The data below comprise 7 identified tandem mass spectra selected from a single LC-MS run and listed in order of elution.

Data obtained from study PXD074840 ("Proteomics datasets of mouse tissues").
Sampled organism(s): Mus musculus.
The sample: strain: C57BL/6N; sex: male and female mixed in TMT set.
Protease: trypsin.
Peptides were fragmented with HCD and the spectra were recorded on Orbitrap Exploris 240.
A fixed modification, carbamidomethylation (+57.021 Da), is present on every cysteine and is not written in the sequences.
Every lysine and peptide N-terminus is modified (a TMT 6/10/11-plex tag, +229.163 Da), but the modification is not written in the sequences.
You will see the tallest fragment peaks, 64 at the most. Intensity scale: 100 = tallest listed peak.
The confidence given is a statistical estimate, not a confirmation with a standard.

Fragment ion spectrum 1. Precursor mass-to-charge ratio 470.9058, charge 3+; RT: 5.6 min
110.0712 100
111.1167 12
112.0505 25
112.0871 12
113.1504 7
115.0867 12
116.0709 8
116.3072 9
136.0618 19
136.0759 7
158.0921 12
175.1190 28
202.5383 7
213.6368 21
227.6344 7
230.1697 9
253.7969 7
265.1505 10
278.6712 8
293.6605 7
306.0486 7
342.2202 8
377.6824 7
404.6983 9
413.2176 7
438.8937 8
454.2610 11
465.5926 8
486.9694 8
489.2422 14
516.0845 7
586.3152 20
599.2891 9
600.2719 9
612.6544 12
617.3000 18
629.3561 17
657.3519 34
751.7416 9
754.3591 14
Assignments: 175.1190: y1; 489.2422: y4; 617.3000: y5; 754.3591: y6; 377.6824: y6^2; 586.3152: b4; 657.3519: b5; 158.0921: y1-NH3; 599.2891: y5-H2O; 600.2719: y5-NH3; 629.3561: a5; 110.0712: imm H; 112.0871: imm R-NH3; 230.1697: whole tag
What it could be:
- GNQGAHQEQGR (very strong)
PTMs: only the fixed ones | Molecular formula: C53[13C]4H92N21[15N]O20 | Share of listed intensity explained: 54% | From protein: Truncated profilaggrin/filaggrin flaky tail mutant form (Flg, C1KG51) | Taxon: Mus musculus

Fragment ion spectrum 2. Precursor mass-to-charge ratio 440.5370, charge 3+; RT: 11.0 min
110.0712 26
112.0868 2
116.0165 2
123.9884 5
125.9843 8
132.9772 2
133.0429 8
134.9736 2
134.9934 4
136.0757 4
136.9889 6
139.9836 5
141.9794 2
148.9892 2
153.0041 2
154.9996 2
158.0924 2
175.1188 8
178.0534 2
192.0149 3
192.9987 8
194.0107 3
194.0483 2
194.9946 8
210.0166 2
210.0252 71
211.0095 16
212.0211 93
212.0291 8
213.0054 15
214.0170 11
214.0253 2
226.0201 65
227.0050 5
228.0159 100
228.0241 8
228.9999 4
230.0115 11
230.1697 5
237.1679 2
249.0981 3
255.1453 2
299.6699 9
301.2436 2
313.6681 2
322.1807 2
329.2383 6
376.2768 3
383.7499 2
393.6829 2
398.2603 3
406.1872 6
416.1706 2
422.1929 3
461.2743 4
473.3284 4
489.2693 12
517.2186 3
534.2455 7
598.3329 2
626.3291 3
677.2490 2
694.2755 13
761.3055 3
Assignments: 175.1188: y1; 406.1872: y3; 534.2455: y4; 694.2755: y5; 416.1706: y6^2; 329.2383: b1; 489.2693: b2; 626.3291: b3; 313.6681: b3^2; 393.6829: b4^2; 158.0924: y1-NH3; 517.2186: y4-NH3; 677.2490: y5-NH3; 301.2436: a1; 461.2743: a2; 598.3329: a3; 110.0712: imm H; 112.0868: imm R-NH3; 133.0429: imm C(cam); 230.1697: whole tag
What it could be:
- VCHCQCAR (very strong)
PTMs: only the fixed ones | Molecular formula: C48[13C]4H87N18[15N]O15S3 | Share of listed intensity explained: 18% | From protein: Resistin (Retn, Q99P87) | Taxon: Mus musculus

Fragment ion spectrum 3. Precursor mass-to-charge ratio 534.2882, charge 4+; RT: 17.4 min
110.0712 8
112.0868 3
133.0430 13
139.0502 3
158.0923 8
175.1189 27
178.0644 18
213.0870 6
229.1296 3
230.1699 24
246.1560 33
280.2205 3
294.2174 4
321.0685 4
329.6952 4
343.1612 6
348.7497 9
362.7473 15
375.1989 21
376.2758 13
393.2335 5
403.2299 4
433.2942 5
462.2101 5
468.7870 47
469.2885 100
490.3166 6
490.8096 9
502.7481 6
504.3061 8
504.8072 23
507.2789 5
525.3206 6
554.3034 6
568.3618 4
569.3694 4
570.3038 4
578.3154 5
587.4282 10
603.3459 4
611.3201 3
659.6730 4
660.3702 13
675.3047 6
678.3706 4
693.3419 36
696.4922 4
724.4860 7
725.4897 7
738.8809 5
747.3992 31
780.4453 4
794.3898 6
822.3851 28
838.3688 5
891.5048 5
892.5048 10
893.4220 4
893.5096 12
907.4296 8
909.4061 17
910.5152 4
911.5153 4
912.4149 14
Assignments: 175.1189: y1; 229.1296: y4^2; 554.3034: y5; 611.3201: y11^2; 738.8809: y14^2; 329.6952: b5^2; 570.3038: b10^2; 158.0923: y1-NH3; 112.0868: imm R-NH3; 230.1699: whole tag
What it could be:
- GSGARPASPESTPRPGQPR (strong)
PTMs: only the fixed ones | Molecular formula: C86[13C]4H149N30[15N]O29 | Share of listed intensity explained: 12% | From protein: Perilipin-1 (Plin1, Q8CGN5) | Taxon: Mus musculus

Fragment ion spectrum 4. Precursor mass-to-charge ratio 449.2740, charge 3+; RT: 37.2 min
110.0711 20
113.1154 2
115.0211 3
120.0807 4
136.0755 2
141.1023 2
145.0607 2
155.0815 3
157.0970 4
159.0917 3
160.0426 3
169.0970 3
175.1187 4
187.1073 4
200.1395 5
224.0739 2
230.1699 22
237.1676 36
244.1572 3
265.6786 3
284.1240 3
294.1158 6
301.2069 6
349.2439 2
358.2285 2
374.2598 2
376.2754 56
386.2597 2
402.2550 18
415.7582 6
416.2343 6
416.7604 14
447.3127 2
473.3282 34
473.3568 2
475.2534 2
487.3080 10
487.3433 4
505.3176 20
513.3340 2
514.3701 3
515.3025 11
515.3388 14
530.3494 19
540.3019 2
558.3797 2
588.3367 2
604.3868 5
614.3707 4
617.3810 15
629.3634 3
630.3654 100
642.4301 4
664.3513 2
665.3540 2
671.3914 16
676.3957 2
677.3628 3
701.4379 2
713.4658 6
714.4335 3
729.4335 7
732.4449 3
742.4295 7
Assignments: 376.2754: y1; 473.3282: y2; 237.1676: y2^2; 530.3494: y3; 265.6786: y3^2; 617.3810: y4; 301.2069: b1; 402.2550: b2; 515.3388: b3; 630.3654: b4; 729.4335: b5; 374.2598: a2; 487.3433: a3; 701.4379: a5; 145.0607: int(SG); 155.0815: int(GP); 169.0970: int(VS-H2O); 187.1073: int(VS); 230.1699: whole tag
What it could be:
- ATIDVSGPK (very strong)
PTMs: only the fixed ones | Molecular formula: C54[13C]8H106N12[15N]2O18 | Share of listed intensity explained: 62% | From protein: AHNAK nucleoprotein (Ahnak, E9Q616) | Taxon: Mus musculus

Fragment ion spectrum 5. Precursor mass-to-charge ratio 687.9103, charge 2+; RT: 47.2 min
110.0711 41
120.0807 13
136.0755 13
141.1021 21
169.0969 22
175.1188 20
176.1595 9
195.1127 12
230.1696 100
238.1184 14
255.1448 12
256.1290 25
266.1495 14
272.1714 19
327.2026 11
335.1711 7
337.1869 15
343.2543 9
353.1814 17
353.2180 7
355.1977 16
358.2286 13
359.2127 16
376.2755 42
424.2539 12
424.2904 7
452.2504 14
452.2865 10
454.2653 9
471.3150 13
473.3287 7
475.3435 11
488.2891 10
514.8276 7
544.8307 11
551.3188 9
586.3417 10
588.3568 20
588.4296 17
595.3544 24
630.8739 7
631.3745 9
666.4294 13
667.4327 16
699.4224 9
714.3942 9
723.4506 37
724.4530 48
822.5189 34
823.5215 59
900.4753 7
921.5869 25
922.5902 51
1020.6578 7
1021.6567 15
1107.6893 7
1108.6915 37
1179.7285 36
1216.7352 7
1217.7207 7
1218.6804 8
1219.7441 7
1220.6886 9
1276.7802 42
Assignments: 376.2755: y1; 475.3435: y2; 359.2127: b1; 586.3417: b3; 714.3942: b4; 900.4753: b5; 230.1696: whole tag
What it could be:
- EINQWVK (strong)
PTMs: only the fixed ones | Molecular formula: C58[13C]8H105N13[15N]2O16 | Share of listed intensity explained: 16%

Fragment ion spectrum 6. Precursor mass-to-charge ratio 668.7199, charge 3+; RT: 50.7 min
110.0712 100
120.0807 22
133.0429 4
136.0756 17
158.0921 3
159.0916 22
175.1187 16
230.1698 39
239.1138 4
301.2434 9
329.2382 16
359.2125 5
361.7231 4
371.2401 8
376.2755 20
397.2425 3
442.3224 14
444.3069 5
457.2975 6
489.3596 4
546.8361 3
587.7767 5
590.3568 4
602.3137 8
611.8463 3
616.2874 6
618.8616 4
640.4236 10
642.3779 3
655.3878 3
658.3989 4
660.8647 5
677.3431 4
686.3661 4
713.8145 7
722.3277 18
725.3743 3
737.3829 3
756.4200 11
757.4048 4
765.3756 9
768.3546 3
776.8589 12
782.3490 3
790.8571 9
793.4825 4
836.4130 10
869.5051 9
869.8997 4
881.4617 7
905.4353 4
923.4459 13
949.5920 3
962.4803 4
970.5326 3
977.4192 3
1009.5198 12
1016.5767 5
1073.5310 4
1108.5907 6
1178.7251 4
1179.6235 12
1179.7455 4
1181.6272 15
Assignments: 175.1187: y1; 371.2401: y3; 970.5326: y10; 361.7231: b4^2; 793.4825: b5; 397.2425: b5^2; 158.0921: y1-NH3; 110.0712: imm H; 230.1698: whole tag
What it could be:
- HILEAQIASGGVIDPVR (strong)
PTMs: only the fixed ones | Molecular formula: C86[13C]4H151N24[15N]O26 | Share of listed intensity explained: 30% | From protein: Isoform 5 of Dystonin (Dst, Q91ZU6-5) | Taxon: Mus musculus

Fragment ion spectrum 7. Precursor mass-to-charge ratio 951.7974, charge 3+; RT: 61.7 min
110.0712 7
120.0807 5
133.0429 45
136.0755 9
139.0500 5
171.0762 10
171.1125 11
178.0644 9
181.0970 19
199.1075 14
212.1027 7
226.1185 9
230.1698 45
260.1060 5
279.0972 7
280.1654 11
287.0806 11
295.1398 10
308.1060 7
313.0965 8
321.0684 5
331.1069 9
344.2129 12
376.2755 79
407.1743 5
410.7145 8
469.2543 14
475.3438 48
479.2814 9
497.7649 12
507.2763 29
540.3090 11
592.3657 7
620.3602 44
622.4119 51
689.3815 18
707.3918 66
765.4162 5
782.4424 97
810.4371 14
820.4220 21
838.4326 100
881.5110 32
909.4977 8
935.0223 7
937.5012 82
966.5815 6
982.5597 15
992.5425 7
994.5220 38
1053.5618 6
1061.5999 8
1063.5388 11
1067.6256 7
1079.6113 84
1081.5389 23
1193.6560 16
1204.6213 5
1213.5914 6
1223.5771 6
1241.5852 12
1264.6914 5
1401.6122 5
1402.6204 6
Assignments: 376.2755: y1; 475.3438: y2; 622.4119: y3; 782.4424: y4; 881.5110: y5; 982.5597: y6; 1079.6113: y7; 540.3090: y7^2; 1193.6560: y8; 1264.6914: y9; 344.2129: b1; 507.2763: b2; 620.3602: b3; 707.3918: b4; 838.4326: b5; 937.5012: b6; 994.5220: b7; 1241.5852: b9; 1401.6122: b10; 765.4162: y4-NH3; 1061.5999: y7-H2O; 689.3815: b4-H2O; 820.4220: b5-H2O; 1063.5388: b8-H2O; 1223.5771: b9-H2O; 479.2814: a2; 592.3657: a3; 810.4371: a5; 1213.5914: a9; 171.1125: int(PT-CO); 181.0970: int(PT-H2O); 199.1075: int(PT); 212.1027: int(NP); 260.1060: int(VC); 308.1060: int(CF); 321.0684: int(CC); 407.1743: int(VCF); 120.0807: imm F; 133.0429: imm C(cam); 136.0755: imm Y; 230.1698: whole tag; 1402.6204: b10+i
What it could be:
- NYLSMVGSCCTSANPTVCFVK (very strong)
PTMs: only the fixed ones | Molecular formula: C116[13C]8H199N29[15N]2O37S4 | Share of listed intensity explained: 85% | From protein: Vitamin D-binding protein (Gc, P21614) | Taxon: Mus musculus